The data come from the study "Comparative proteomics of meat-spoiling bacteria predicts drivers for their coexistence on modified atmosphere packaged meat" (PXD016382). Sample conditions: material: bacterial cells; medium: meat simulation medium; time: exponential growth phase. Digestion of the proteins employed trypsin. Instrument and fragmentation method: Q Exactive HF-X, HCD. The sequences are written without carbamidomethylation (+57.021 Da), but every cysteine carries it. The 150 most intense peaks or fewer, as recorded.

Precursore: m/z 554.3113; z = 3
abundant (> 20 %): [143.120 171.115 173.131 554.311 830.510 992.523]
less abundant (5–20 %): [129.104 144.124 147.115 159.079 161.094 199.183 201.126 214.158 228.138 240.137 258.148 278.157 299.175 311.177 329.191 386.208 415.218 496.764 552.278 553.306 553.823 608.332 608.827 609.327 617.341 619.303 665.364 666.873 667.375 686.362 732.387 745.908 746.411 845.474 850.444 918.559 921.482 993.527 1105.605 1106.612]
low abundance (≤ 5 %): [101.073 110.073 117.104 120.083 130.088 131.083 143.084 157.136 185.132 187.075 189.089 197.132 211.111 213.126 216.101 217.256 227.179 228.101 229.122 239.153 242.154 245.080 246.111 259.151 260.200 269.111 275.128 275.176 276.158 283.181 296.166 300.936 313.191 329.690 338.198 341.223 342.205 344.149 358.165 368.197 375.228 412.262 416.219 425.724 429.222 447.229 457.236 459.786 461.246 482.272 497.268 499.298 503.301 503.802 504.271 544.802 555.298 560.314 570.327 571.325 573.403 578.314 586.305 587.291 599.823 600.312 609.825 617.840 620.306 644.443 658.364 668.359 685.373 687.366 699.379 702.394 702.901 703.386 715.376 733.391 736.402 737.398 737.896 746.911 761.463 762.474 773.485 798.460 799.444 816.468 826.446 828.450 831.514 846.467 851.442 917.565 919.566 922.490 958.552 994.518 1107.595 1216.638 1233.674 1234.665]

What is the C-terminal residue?
K, that is, lysine.

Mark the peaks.
143.120: a2
173.131: internal IS-CO
992.523: y9
171.115: b2
554.311: precursor+++
258.148: b3
745.908: y14++
228.138: internal VQ
552.278: y4
921.482: y8
608.827: y11-NH3++
1105.605: y10
240.137: b3-H2O
201.126: internal IS
993.527: y9 13C
746.411: y14++ 13C
159.079: internal SA
386.208: internal SAVQ
415.218: y3
850.444: y7
666.873: y12++
129.104: y1-H2O
147.115: y1
617.341: y11++
609.327: y11-NH3++ 13C
667.375: y12++ 13C
214.158: internal QI-CO
311.177: b4-H2O
299.175: internal AVQ
665.364: y5
278.157: y2
496.764: y9++
144.124: a2 13C
1106.612: y10 13C
922.490: y8 13C
131.083: internal SA-CO
736.402: y6
101.073: imm Q
617.840: y11++ 13C
851.442: y7 13C
702.394: y13++
746.911: y14++ 13C2
702.901: y13++ 13C
242.154: internal QI
1233.674: y11
130.088: y1-NH3
461.246: y8++
185.132: internal IA
1216.638: y11-NH3
269.111: internal HM
110.073: imm H
341.223: internal VQI
412.262: internal AVQI
157.136: internal IA-CO
275.128: internal HH
497.268: y9++ 13C
609.825: y11-NH3++ 13C2
143.084: internal AA
313.191: internal QIA
416.219: y3 13C
259.151: b3 13C
658.364: y12-NH3++
425.724: y7++

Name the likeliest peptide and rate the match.
- GISAVQIAANAIHHMK	99%

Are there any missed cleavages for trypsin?
No missed sites.

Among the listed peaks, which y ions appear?
y1, y2, y3, y4, y5, y6, y7, y8, y9, y10, y11, y12, y13 and y14.

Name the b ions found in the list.
b2 and b3.